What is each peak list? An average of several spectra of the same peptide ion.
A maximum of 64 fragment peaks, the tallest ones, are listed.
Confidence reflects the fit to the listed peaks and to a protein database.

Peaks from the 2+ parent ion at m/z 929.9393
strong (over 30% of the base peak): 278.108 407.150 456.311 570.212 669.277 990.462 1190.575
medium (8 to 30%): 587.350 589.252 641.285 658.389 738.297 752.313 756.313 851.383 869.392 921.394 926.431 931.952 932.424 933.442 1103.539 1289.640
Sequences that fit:
- NYEYVSLGC[+57.0215]DAMPVLK - 0.99
Modifications: carbamidomethylation on C9
Formula: C82H127N19O26S2
Backbone bonds with an ion: 10 of 15
Order not fixed by the main ion series: N1-Y2, C9-D10, P13-K16
Labelled peaks: y4 (456.31), y5 +M (587.35), y6 +A (658.39), y8 +C[+57.0215]D (933.44), y9 +G (990.46), y10 +L (1103.54), y11 +S (1190.58), y12 +V (1289.64), b2 +NY (278.11), b3 +E (407.15), b4 +Y (570.21), b5 +V (669.28), b6 +S (756.31), b7 +L (869.39), b6-18 (738.30), b7-18 (851.38), a5 (641.29)

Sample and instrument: Source organism: Zea mays. Fragmented using CID.